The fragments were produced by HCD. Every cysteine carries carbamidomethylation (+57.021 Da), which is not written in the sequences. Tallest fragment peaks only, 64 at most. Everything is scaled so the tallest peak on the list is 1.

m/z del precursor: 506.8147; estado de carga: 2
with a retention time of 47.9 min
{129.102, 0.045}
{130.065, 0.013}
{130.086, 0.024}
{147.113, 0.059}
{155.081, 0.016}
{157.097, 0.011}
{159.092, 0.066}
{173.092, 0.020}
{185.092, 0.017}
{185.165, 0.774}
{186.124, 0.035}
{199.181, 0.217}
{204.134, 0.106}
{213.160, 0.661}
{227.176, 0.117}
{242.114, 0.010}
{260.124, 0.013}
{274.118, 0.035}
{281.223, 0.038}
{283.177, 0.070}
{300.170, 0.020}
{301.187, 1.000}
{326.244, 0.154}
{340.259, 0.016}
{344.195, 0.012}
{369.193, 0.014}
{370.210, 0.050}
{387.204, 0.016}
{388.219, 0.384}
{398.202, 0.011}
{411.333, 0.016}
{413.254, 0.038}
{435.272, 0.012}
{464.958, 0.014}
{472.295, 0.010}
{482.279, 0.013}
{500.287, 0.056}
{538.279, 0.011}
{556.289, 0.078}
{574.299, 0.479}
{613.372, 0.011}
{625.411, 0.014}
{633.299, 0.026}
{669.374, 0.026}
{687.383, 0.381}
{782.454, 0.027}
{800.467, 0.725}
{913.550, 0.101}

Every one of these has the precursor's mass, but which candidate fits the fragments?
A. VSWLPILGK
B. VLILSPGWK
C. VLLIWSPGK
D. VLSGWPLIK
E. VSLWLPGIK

Option C. Matching the b and y ions to the spectrum gives 3 for A, 8 for B, 12 for C, 4 for D and 2 for E.

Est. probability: 99%
Fragment matches:
- y1-18, 129.102
- y1-17, 130.086
- y1, 147.113
- PG internal, 155.081
- SP-28 internal, 157.097
- W immonium, 159.092
- SP internal, 185.092
- a2, 185.165
- y2-18, 186.124
- LL-28 internal, 199.181
- y2, 204.134
- b2, 213.160
- LL internal, 227.176
- SPG internal, 242.114
- WS internal, 274.118
- y3-18, 283.177
- IW internal, 300.170
- y3, 301.187
- b3, 326.244
- LLI internal, 340.259
- y6^2, 344.195
- IWS-18 internal, 369.193
- y4-18, 370.210
- IWS internal, 387.204
- y4, 388.219
- LIW internal, 413.254
- LIWS internal, 500.287
- y5-18, 556.289
- y5, 574.299
- b5, 625.411
- y6-18, 669.374
- y6, 687.383
- y7-18, 782.454
- y7, 800.467
- y8, 913.550